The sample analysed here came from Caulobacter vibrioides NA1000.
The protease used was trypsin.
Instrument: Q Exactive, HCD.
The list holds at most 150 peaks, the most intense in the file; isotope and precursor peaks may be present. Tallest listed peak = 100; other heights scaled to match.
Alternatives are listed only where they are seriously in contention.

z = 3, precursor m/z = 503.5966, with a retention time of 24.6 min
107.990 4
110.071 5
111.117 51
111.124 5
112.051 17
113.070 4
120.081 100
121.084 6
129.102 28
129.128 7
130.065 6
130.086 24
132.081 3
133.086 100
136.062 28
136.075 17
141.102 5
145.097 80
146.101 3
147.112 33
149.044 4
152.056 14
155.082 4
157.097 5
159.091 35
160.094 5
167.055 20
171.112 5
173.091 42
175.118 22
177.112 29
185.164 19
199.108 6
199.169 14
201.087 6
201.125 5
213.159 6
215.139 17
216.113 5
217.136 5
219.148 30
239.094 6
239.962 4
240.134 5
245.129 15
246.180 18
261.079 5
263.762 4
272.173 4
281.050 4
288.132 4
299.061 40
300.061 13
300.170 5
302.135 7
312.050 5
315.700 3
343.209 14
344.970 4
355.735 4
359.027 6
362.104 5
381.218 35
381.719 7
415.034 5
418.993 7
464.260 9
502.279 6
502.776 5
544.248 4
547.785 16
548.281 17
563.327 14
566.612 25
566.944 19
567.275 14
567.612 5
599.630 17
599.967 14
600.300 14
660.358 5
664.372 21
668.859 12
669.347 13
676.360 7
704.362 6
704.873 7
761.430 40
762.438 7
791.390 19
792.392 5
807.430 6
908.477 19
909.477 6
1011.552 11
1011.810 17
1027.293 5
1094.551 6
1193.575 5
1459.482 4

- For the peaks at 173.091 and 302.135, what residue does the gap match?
  Subtraction gives 129.044, which matches the residue mass of glutamate (E) (129.043).

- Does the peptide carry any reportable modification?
  The answer is no.

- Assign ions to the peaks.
  147.11 [y1] | 246.18 [y2] | 660.36 [y5] | 807.43 [y6] | 908.48 [y7] | 1094.55 [y8] | 547.79 [y8^2] | 704.36 [y11^2] | 173.09 [b2] | 302.14 [b3] | 129.10 [y1-H2O] | 130.09 [y1-NH3] | 155.08 [b2-H2O] | 145.10 [a2] | 548.28 [LWTF internal] | 120.08 [Imm-F] | 159.09 [Imm-W] | 121.08 [Imm-F+i] | 146.10 [a2+i] | 160.09 [Imm-W+i] | 909.48 [y7+i]

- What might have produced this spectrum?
  TAELWTFEREVK
Confidence: 0.99
Close rivals: none
Probably co-isolated: FVPTVFAAR, 2+, precursor 504.29. Ions: 175.12 [y1] | 464.26 [y4] | 563.33 [y5] | 664.37 [y6] | 761.43 [y7]